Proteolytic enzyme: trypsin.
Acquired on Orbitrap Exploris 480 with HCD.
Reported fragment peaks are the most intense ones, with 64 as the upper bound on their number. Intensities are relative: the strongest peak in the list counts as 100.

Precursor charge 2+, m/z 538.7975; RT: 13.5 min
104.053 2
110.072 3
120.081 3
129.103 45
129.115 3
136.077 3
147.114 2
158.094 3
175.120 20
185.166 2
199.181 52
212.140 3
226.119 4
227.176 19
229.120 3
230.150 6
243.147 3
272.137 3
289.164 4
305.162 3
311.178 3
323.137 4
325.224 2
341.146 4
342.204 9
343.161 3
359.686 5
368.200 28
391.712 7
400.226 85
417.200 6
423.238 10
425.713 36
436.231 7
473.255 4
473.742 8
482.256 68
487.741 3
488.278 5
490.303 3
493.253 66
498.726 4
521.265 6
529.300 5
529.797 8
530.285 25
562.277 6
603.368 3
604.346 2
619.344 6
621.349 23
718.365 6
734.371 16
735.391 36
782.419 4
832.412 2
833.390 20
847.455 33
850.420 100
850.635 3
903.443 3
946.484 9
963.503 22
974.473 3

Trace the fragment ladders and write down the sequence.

Taking the precursor at m/z 538.7975 with its charge of 2+, we get a neutral mass of 1075.580 Da.

Take water plus a proton (19.018) as the start and read the y series from the C-terminus:
y1 175.120: +156.102 = R
y2 289.164: +114.044 = N
y3 436.231: +147.067 = F
y4 493.253: +57.022 = G
y5 621.349: +128.096 = K
y6 735.391: +114.042 = N
y7 850.420: +115.029 = D
y8 963.503: +113.083 = L/I
Remainder from the last y ion to MH+: 113.08 = L/I

b series, reading in from the N-terminus, initial value a proton (1.007):
b2 227.176: +226.169 = a gap consistent with L/I + L/I
b3 342.204: +115.028 = D

The peptide comes out as ILDNKGFNR, calculated mass 1075.577 Da. The steps do not tell L from I, so the letters chosen there are not shown by the ladders.

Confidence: confident
Peak annotations: 120.081 Imm-F, 129.115 Imm-R, 158.094 y1-NH3, 175.120 y1, 199.181 a2, 227.176 b2, 229.120 internal LD, 243.147 internal NK, 272.137 y2-NH3, 289.164 y2, 311.178 y5++, 342.204 b3, 343.161 internal LDN, 359.686 y6-NH3++, 368.200 y6++, 417.200 y7-NH3++, 425.713 y7++, 436.231 y3, 473.255 y8-H2O++, 473.742 y8-NH3++, 482.256 y8++, 493.253 y4, 529.797 precursor-H2O++, 530.285 precursor-NH3++, 621.349 y5, 718.365 y6-NH3, 735.391 y6, 832.412 y7-H2O, 833.390 y7-NH3, 850.420 y7, 946.484 y8-NH3, 963.503 y8